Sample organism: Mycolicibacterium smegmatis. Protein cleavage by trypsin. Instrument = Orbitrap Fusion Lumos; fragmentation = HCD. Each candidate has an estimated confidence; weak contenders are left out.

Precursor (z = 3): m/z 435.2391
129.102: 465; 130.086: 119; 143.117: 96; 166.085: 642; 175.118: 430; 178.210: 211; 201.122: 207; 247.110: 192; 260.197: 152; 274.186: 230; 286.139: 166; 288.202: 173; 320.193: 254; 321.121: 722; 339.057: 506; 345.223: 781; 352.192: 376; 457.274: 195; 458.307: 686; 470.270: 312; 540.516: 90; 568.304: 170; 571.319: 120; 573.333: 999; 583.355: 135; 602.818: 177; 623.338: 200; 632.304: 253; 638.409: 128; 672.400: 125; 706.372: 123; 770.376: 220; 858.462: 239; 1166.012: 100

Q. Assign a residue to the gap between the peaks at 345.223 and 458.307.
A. gap=113.084; residue=leucine or isoleucine (L/I); residue mass=113.084

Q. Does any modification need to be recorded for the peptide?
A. Yes. What should be reported: oxidation on M2.

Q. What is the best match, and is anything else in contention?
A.
* VM[Oxidation]AKDAVDLAVR | secure

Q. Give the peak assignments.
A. 175.12 -> y_1, 247.11 -> b_2, 274.19 -> y_2, 286.14 -> internal DAV, 345.22 -> y_3, 458.31 -> y_4, 568.30 -> b_6-CH4SO, 573.33 -> y_5, 602.82 -> y_11²⁺, 632.30 -> b_6, 672.40 -> y_6, 858.46 -> y_8

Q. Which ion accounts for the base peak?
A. Peak at m/z 573.333, assigned y_5: the last 5 residues (DLAVR), charge 1+.

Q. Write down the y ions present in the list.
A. y1, y2, y3, y4, y5, y6, y8 and y11.

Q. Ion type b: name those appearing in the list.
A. b2 and b6.

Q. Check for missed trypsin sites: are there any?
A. It contains 1, located after K4.